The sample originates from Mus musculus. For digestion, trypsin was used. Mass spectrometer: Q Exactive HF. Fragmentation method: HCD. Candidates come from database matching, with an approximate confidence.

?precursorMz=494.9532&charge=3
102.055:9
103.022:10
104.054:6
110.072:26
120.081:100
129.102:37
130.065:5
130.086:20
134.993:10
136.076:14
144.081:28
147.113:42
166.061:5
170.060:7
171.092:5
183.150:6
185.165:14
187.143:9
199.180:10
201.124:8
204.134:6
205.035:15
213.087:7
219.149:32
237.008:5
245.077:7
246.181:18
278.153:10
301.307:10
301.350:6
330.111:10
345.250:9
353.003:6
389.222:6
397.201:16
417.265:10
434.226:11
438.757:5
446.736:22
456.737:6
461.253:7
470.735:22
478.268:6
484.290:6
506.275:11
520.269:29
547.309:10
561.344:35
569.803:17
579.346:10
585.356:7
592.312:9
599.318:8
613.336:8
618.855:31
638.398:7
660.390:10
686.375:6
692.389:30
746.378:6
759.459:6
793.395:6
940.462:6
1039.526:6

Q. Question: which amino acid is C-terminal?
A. That is lysine (K).

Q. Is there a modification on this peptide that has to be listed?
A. Yes. To be listed: deamidation on N7.

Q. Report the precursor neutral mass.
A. It comes to 1481.838 Da, via (m/z − 1.00728) × 3.

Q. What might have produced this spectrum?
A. VFDVRLN[Deamidated]GHVVVK 0.95

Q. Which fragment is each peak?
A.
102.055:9 ?
103.022:10 ?
104.054:6 ?
110.072:26 imm(H)
120.081:100 imm(F)
129.102:37 y(1)-H2O
130.065:5 ?
130.086:20 y(1)-NH3
134.993:10 ?
136.076:14 ?
144.081:28 ?
147.113:42 y(1)
166.061:5 ?
170.060:7 ?
171.092:5 ?
183.150:6 ?
185.165:14 ?
187.143:9 ?
199.180:10 ?
201.124:8 ?
204.134:6 ?
205.035:15 ?
213.087:7 ?
219.149:32 a(2)
237.008:5 ?
245.077:7 ?
246.181:18 y(2)
278.153:10 ?
301.307:10 ?
301.350:6 ?
330.111:10 ?
345.250:9 y(3)
353.003:6 ?
389.222:6 ?
397.201:16 ?
417.265:10 ?
434.226:11 ?
438.757:5 ?
446.736:22 ?
456.737:6 ?
461.253:7 ?
470.735:22 ?
478.268:6 ?
484.290:6 int DVRL
506.275:11 ?
520.269:29 b(9)²⁺
547.309:10 ?
561.344:35 y(10)²⁺
569.803:17 b(10)²⁺
579.346:10 ?
585.356:7 ?
592.312:9 ?
599.318:8 ?
613.336:8 ?
618.855:31 y(11)²⁺
638.398:7 y(6)
660.390:10 ?
686.375:6 ?
692.389:30 y(12)²⁺
746.378:6 ?
759.459:6 ?
793.395:6 ?
940.462:6 ?
1039.526:6 b(9)